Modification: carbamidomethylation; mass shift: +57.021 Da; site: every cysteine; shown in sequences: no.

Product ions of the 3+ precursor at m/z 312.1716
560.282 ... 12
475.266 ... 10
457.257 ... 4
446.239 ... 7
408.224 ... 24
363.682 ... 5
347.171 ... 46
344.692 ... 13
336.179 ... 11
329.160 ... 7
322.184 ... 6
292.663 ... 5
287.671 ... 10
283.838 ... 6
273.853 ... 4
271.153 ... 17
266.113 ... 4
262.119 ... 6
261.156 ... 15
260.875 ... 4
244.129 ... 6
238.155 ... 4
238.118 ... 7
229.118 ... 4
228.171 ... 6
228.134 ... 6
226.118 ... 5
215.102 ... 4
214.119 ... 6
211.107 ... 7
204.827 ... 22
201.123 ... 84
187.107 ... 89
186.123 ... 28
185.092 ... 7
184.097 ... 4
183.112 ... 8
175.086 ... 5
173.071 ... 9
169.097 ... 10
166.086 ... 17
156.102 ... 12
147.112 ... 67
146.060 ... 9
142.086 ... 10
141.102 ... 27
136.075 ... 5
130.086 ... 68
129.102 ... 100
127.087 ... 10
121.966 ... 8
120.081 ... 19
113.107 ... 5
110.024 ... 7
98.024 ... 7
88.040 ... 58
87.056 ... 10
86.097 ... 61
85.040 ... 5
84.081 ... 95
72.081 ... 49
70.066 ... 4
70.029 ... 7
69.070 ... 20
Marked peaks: no ion series assigned
Proposed peptides: not identified
Measured neutral mass: 933.493 Da

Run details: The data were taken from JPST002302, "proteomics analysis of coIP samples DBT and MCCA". The sample comes from Mus musculus. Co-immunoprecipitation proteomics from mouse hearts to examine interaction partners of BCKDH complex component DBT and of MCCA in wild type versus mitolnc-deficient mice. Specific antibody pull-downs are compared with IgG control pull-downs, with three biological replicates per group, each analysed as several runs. The sample: treatment: IgG control pull-down. Peptides were produced with trypsin as the protease. Mass spectrometer Q Exactive, fragmentation HCD.